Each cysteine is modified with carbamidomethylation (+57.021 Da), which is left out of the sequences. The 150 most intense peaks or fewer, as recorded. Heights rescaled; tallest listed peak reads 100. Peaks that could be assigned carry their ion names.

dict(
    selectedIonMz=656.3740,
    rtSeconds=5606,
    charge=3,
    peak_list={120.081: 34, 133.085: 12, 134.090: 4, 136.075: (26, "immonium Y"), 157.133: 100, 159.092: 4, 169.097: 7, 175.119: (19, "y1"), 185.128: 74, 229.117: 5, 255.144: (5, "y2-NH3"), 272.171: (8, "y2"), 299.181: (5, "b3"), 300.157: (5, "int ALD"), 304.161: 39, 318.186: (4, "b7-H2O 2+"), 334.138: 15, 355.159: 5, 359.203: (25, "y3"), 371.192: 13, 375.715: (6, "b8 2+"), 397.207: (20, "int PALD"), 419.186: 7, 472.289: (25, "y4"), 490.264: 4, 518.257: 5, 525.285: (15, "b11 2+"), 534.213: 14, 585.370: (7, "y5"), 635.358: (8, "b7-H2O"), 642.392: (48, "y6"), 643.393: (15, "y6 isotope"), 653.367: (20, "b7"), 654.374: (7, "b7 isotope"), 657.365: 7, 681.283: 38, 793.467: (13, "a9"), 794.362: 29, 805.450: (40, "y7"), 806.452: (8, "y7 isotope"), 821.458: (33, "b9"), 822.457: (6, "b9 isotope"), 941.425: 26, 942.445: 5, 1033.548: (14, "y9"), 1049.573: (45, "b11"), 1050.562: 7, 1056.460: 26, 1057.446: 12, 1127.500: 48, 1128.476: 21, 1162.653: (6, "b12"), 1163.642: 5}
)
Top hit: AARPVASPALDLYGLLSPR
Conf.: 0.99
Mods: none | Matched intensity: 43% | Bond coverage: 13 of 18 | Neutral mass: 1966.100 Da
Looks chimeric with: ALADFLFDDER, 2+, precursor 656.31. Ions: 185.13 b2, 304.16 y2, 371.19 b4, 419.19 y3, 518.26 b5, 534.21 y4, 681.28 y5, 794.36 y6, 1056.46 y8, 1127.50 y9

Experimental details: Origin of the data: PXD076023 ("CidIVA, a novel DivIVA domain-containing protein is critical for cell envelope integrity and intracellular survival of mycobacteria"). Protein cleavage by trypsin. Fragment spectra were generated by HCD and measured on orbitrap.